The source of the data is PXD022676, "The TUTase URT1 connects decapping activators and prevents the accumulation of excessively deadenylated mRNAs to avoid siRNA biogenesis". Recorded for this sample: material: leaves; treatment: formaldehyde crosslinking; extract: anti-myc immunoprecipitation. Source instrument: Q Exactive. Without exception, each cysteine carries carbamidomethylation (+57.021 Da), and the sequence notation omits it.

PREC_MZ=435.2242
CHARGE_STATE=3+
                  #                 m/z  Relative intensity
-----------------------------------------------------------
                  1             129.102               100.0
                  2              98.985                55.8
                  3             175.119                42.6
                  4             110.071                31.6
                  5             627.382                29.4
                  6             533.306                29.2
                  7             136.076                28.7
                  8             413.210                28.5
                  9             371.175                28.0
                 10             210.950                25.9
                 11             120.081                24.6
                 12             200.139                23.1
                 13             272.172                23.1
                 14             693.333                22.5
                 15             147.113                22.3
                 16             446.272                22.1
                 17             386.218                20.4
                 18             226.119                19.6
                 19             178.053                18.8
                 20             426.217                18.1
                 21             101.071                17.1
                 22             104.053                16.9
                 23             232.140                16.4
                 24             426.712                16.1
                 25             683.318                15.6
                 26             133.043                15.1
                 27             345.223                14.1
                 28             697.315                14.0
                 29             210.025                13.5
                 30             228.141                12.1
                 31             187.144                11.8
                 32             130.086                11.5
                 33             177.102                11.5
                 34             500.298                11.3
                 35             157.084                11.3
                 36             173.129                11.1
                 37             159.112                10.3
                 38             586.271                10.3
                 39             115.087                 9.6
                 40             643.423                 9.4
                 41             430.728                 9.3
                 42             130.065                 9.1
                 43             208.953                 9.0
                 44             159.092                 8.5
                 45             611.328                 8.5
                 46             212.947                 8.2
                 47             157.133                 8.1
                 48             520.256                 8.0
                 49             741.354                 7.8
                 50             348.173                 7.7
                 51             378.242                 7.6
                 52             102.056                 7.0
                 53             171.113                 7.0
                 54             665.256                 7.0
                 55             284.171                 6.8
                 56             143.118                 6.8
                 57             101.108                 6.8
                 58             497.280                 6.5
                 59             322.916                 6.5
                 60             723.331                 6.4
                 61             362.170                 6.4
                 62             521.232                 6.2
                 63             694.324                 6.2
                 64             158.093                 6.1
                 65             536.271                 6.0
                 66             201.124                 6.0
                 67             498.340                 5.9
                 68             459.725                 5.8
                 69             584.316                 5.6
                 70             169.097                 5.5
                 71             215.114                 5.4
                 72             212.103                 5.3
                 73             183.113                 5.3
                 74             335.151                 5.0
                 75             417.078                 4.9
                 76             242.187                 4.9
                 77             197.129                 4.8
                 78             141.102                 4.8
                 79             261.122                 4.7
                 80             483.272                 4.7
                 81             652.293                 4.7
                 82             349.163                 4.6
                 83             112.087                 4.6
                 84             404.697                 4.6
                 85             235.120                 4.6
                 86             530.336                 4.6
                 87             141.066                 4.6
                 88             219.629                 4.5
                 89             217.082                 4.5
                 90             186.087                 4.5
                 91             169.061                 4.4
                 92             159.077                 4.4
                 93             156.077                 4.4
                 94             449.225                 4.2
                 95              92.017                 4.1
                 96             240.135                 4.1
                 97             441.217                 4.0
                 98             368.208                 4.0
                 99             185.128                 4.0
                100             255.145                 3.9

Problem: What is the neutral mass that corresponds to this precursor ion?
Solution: By the relation M = (m/z − 1.00728) × 3, M is 1302.651 Da.

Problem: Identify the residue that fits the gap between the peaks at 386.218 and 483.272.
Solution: The interval measures 97.054 and matches proline (P), residue mass 97.053.

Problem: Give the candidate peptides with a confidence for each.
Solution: KAWPQCSTIGR - 99%

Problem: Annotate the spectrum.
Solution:
m/z 101.071: Q immonium
m/z 101.108: a1+
m/z 112.087: R-NH3 immonium
m/z 133.043: C(cam) immonium
m/z 158.093: y1-NH3+
m/z 159.092: W immonium
m/z 175.119: y1+
m/z 183.113: b2-NH3+
m/z 200.139: b2+
m/z 215.114: y2-NH3+
m/z 232.140: y2+
m/z 345.223: y3+
m/z 368.208: b3-H2O+
m/z 386.218: b3+
m/z 446.272: y4+
m/z 459.725: y8++
m/z 483.272: b4+
m/z 533.306: y5+
m/z 611.328: b5+
m/z 693.333: y6+

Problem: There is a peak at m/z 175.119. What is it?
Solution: Identity of m/z 175.119: y1+ - the last residue (R), charge 1+.

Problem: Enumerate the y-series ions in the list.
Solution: y1, y2, y3, y4, y5, y6 and y8.

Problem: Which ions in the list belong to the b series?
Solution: b2, b3, b4 and b5.

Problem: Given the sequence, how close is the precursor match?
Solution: m/z (calc) = 435.2240; error = +0.4 ppm.